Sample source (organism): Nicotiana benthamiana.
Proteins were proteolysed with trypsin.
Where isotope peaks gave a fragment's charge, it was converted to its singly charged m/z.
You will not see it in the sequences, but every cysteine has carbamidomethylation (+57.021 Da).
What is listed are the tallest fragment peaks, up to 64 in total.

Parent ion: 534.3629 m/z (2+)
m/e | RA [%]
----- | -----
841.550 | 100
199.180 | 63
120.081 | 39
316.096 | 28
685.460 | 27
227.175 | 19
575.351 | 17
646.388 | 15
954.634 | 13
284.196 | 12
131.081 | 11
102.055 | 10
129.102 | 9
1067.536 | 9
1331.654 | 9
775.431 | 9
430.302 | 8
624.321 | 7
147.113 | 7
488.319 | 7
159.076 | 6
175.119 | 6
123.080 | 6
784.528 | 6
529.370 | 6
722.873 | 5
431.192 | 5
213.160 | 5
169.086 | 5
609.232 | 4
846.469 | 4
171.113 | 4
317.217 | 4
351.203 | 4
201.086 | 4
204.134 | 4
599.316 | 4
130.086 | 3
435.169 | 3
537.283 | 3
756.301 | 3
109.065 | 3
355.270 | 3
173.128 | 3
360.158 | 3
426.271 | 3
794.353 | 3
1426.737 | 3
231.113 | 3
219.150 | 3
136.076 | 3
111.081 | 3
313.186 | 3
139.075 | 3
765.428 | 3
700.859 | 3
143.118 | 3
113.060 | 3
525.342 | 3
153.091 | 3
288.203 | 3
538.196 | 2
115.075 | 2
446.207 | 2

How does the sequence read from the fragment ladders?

For precursor m/z 534.3629 and charge 2+: neutral mass 1066.711 Da.

y ladder from the C-terminus, baseline water + proton = 19.018:
y1 147.113: +128.095 = K
y3 317.217: +170.104 = perhaps A + V, or G + L/I (order unknown)
y4 430.302: +113.085 = L/I
y5 529.370: +99.068 = V
y? 685.460: +156.090 = perhaps R, or G + V (order unknown)
y? 784.528: +99.068 = V
y? 841.550: +57.022 = G
y? 954.634: +113.084 = L/I
Last y -> MH+ (whole peptide): 113.08 = L/I

b ladder, starting at 1.007 for a proton, read from the N-terminus:
b2 227.175: +226.168 = a gap consistent with L/I + L/I
b3 284.196: +57.021 = G

Combined: LLGV[156.090 Da]VL[170.104 Da]K. These steps give only the mass of each gap. Each L may be isoleucine.

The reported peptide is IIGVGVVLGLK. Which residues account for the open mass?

156.090 Da is GV, whose residues add up to 156.090.
170.104 Da is GL, whose residues add up to 170.106.
Calculated mass 1066.711 Da; observed 1066.711 Da.

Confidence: 0.99
Assignments: {"129.102": "y1-H2O", "130.086": "y1-NH3", "143.118": "internal IG-CO", "147.113": "y1", "171.113": "internal IG", "199.180": "a2", "213.160": "internal VL", "227.175": "b2", "284.196": "b3", "313.186": "internal GVGV", "317.217": "y3", "430.302": "y4", "529.370": "y5", "685.460": "y7", "784.528": "y8", "841.550": "y9", "954.634": "y10"}